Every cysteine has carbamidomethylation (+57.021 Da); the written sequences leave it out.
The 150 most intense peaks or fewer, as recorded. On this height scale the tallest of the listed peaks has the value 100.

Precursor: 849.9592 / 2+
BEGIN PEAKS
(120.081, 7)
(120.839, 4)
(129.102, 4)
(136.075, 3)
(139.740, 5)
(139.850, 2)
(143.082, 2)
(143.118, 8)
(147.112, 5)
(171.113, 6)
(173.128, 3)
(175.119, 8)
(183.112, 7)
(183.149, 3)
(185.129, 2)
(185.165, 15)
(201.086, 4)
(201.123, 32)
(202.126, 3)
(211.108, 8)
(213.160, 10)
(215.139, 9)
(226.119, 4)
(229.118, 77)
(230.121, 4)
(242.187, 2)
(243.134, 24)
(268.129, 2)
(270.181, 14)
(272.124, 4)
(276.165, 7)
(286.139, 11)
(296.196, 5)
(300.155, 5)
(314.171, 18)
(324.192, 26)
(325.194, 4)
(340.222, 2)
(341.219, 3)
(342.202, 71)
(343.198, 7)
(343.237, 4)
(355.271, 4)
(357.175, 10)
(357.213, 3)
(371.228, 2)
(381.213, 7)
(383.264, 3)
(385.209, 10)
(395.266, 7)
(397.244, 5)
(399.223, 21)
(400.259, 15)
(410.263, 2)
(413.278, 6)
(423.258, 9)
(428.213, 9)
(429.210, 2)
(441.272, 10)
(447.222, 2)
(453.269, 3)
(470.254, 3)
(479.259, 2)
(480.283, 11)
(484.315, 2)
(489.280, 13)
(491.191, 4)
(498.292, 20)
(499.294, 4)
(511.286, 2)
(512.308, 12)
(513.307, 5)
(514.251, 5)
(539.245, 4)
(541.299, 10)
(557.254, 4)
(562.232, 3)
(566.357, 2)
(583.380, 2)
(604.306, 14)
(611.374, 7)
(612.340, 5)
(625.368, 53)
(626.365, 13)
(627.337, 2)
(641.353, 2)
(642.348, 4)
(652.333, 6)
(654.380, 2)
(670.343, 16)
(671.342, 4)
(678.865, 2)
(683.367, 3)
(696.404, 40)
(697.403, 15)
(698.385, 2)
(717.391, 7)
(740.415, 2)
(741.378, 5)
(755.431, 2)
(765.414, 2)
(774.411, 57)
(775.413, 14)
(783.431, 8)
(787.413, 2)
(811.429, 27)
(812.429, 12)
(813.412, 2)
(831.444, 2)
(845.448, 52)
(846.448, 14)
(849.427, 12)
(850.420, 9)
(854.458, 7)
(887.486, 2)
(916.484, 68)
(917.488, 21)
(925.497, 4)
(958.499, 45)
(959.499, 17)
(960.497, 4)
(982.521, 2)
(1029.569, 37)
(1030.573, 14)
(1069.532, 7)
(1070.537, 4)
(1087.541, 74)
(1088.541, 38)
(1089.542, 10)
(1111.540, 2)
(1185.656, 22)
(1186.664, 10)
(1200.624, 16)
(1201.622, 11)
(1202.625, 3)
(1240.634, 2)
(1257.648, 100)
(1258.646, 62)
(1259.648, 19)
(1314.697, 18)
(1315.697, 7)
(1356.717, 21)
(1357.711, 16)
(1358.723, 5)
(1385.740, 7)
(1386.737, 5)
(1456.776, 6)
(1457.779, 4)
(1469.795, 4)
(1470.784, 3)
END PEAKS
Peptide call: LEAAEK(+27.99)LAAGLDNVTR, probability 0.90; else EVLVGIEFDAPQGPVK via the M+1 peak, probability 0.05
More than one sequence is compatible with the scan.
Mass error: +5.3 ppm
Matched intensity: 33%
Cleavages seen: 13 of 15
Assignments, assuming the first:
y_9: 916.48
y_7: 774.41
y_8: 845.45
y_10: 1029.57
b_2: 243.13
y_11: 1185.66
y_9 13C: 917.49
int. EK(+27.99)L: 399.22
y_12: 1314.70
b_3: 314.17
b_6: 670.34
y_8 13C: 846.45
y_7 13C: 775.41
y_5: 604.31
y_10 13C: 1030.57
y_4: 489.28
int. GLD: 286.14
b_4: 385.21
y_11 13C: 1186.66
int. AEK(+27.99): 357.18
int. AAEK(+27.99): 428.21
a_2: 215.14
y_1: 175.12
b_7: 783.43
y_6: 717.39
b_8: 854.46
y_13: 1385.74
int. EK(+27.99)L-H2O: 381.21
y_2: 276.17
y_12 13C: 1315.70
y_14: 1456.78
b_6-H2O: 652.33
y_13 13C: 1386.74
b_5: 514.25
int. EAA: 272.12
a_6: 642.35
y_14 13C: 1457.78
b_9: 925.50
b_6 13C: 671.34
int. K(+27.99)LA: 341.22
a_4: 357.21
b_7-H2O: 765.41
a_7: 755.43
b_10: 982.52

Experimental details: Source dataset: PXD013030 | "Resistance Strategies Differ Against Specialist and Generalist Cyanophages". Sample details: organism: Synechococcus; treatment: cyanophage infection. Enzyme used for proteolysis: trypsin. Recorded with HCD fragmentation (instrument: Q Exactive).